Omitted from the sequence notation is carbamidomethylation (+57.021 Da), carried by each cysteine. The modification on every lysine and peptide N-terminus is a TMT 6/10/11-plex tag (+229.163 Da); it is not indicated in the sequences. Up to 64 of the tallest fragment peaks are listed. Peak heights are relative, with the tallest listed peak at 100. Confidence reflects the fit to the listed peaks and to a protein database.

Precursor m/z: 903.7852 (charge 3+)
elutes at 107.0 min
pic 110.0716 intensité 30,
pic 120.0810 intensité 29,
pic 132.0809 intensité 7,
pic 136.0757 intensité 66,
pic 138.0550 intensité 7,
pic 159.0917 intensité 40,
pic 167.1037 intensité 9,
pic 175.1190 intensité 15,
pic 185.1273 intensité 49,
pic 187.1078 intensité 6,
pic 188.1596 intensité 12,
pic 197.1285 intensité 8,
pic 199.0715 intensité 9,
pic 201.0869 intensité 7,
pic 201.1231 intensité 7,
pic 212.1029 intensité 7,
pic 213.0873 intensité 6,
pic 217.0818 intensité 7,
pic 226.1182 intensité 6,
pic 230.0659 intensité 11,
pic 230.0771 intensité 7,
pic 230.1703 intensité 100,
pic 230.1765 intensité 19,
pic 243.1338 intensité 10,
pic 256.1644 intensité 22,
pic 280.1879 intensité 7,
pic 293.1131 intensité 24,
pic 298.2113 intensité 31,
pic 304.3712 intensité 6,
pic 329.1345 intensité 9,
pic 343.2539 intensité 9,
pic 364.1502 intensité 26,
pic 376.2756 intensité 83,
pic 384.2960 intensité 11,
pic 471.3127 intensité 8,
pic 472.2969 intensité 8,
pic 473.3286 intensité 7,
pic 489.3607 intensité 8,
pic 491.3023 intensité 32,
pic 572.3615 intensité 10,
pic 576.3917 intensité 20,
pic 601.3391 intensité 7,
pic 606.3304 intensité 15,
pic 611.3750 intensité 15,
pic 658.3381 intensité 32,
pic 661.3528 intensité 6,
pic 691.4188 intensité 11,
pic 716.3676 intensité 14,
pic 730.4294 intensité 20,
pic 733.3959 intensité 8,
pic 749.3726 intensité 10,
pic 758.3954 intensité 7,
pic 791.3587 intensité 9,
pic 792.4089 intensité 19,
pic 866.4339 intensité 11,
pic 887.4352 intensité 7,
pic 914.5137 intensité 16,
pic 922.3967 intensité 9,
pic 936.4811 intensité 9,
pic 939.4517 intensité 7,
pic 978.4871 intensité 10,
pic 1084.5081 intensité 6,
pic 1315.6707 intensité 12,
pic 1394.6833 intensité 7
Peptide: LEEDRQSLDLSSEWWDDK - 99%
Chemical formula: C113[13C]8H183N27[15N]2O41
Theoretical neutral mass: 2708.3335 Da
Precursor error: +0.1 ppm
Backbone bonds with an ion: 11 of 17
Protein match: Breast cancer metastasis-suppressor 1 (BRMS1, Q9HCU9)
Protein positions: 167-184
Protein's organism: Homo sapiens
What each peak is:
ion	m/z
intact tag	230.1703
y1	376.2756
Imm-W	159.0917
y2	491.3023
b9 2+	658.3381
y4	792.4089
y3	606.3304
b4	716.3676
b9	1315.6707
b13 2+	866.4339
y5	978.4871
b1	343.2539
b2	472.2969
b3	601.3391
b11 2+	758.3954
y9	1394.6833

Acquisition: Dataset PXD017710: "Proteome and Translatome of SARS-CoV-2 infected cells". Species sampled: Homo sapiens. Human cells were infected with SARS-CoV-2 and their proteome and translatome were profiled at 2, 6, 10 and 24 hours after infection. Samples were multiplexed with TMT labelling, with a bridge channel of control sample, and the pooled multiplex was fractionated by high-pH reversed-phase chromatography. Sample conditions: run type: fraction series; material: cells; fraction: 3. The enzyme used for digestion was trypsin. Instrument: Q Exactive HF; fragmentation: HCD.